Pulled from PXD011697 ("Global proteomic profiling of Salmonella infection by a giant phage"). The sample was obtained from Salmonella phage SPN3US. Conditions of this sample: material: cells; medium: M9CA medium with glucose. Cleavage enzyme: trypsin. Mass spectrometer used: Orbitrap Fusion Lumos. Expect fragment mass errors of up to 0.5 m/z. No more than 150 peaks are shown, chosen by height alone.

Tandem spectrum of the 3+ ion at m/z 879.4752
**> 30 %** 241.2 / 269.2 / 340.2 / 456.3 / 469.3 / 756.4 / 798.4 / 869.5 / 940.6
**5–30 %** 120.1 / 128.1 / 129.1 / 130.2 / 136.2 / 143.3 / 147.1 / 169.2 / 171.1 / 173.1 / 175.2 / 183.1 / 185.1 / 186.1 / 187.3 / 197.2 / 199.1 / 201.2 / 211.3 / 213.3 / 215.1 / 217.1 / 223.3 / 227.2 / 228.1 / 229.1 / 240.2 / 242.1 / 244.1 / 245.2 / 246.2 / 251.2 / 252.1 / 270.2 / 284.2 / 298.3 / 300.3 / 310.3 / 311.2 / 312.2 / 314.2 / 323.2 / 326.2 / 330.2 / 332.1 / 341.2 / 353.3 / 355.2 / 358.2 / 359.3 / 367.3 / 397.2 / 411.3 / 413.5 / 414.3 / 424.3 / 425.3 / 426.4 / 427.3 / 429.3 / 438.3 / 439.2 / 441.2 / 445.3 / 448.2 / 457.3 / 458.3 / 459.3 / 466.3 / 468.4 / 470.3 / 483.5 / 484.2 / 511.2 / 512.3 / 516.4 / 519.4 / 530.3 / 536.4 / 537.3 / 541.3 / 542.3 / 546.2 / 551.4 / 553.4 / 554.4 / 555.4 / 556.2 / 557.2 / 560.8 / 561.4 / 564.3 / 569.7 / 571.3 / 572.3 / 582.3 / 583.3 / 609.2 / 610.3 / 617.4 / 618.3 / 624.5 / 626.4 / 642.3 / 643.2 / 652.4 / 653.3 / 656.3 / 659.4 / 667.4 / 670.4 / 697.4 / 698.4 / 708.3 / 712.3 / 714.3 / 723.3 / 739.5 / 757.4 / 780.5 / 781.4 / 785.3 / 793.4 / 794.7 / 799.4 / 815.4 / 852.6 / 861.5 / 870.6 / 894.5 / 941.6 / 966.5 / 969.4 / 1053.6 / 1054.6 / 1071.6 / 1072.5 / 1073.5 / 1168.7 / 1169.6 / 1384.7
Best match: [+43.0058]-LIAELDTPAATLSEDLALNADPLVK
Estimated confidence: 0.80
Observed mass: 2635.404 Da
Ions assigned:
* 147.1 = y1
* 246.2 = y2
* 323.2 = b3-H2O
* 359.3 = y3
* 438.3 = y4-H2O
* 456.3 = y4
* 457.3 = y4 M+1
* 571.3 = y5
* 572.3 = y5 M+1
* 642.3 = y6
* 643.2 = y6 M+1
* 756.4 = y7
* 757.4 = y7 M+1
* 869.5 = y8
* 870.6 = y8 M+1
* 940.6 = y9
* 941.6 = y9 M+1
* 1053.6 = y10
* 1054.6 = y10 M+1
* 1168.7 = y11
* 1169.6 = y11 M+1
* 1384.7 = y13